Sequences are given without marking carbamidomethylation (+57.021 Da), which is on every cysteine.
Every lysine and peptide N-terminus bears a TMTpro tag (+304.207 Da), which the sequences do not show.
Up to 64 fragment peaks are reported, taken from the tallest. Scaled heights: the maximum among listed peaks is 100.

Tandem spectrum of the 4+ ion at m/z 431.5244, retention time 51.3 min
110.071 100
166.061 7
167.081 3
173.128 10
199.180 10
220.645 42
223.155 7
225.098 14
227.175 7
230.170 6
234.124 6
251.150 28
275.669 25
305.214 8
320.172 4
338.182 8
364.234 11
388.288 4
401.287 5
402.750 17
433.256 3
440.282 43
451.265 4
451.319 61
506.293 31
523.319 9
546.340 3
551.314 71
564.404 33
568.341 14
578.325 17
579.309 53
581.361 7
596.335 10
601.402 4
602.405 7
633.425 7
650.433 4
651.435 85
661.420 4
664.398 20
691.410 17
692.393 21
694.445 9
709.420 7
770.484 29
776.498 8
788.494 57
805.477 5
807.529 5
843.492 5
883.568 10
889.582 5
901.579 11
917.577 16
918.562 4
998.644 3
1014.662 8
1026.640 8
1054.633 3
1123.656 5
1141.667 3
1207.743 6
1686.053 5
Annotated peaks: [(110.071, "imm. H"), (199.180, "LL-CO internal"), (223.155, "LH-CO internal"), (225.098, "HS internal"), (227.175, "LL internal"), (251.150, "LH internal"), (305.214, "tag ion"), (320.172, "LHS-H2O internal"), (338.182, "LHS internal"), (364.234, "LLH internal"), (451.265, "LLHS internal"), (451.319, "y1"), (564.404, "y2"), (568.341, "a2"), (578.325, "b2-H2O"), (579.309, "b2-NH3"), (596.335, "b2"), (633.425, "y3-H2O"), (651.435, "y3"), (691.410, "b3-H2O"), (692.393, "b3-NH3"), (709.420, "b3"), (770.484, "y4-H2O"), (788.494, "y4"), (805.477, "b4-NH3"), (883.568, "y5-H2O"), (901.579, "y5"), (917.577, "b5-H2O"), (918.562, "b5-NH3"), (1014.662, "y6"), (1054.633, "b6-H2O"), (1141.667, "b7-H2O")]
Matches:
1. QYLLLHSLK | near certain
Mods: only the fixed ones
Molecular formula: C69[13C]14H137N15[15N]4O19
Error: -0.2 ppm
Intensity explained: 63%
Taxon: Rattus norvegicus

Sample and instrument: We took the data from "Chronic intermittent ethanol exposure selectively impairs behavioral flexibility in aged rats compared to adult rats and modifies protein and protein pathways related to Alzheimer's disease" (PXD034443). The sample was taken from Rattus norvegicus. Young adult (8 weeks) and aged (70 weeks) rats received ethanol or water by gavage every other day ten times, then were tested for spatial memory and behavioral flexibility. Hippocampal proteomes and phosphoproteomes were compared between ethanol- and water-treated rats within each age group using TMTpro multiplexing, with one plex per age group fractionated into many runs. Digested with trypsin. The experiment used Q Exactive HF as its mass spectrometer.